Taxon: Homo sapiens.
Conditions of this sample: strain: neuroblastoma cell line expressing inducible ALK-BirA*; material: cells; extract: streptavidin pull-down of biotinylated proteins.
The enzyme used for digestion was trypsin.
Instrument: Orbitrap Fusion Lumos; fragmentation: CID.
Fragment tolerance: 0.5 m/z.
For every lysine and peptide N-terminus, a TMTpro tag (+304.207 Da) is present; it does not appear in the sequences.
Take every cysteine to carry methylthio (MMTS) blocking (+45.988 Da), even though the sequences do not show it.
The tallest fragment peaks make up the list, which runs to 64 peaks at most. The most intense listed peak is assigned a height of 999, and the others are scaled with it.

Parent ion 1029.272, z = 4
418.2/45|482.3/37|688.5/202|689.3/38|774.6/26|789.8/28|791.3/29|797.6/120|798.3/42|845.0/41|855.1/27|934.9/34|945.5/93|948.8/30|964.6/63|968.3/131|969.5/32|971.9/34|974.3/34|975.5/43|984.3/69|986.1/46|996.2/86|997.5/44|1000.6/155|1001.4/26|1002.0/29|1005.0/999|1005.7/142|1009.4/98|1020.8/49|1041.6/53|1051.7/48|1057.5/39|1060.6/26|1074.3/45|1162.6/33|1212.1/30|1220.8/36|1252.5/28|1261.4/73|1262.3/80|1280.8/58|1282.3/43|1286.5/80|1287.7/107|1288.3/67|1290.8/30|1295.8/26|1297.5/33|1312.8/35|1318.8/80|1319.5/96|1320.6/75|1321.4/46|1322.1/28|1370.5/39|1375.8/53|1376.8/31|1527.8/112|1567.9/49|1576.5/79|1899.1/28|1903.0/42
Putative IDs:
1. LLKPGEEPSEY(+79.97)TDEEDTKDHNKQD (toss-up, 55%)
2. LLKPGEEPSEYT(+79.97)DEEDTKDHNKQD (long shot, 30%)
3. LLKPGEEPS(+79.97)EYTDEEDTKDHNKQD (long shot, 10%)
Positional isomers that this scan does not fully resolve.
From protein: Membrane-associated progesterone receptor component 2 (PGRMC2, O15173)
Residues: 200-223
Neutral mass: 4113.059 Da
Fragment ions under the best match: 418.2 (b1), 482.3 (b3²⁺), 688.5 (b7²⁺), 791.3 (y4-NH3), 797.6 (y8²⁺), 845.0 (b10²⁺), 855.1 (y9²⁺), 945.5 (y5), 1041.6 (y12²⁺), 1261.4 (b16²⁺), 1375.8 (b7), 1376.8 (b7 isotope), 1527.8 (y20²⁺ or b18²⁺)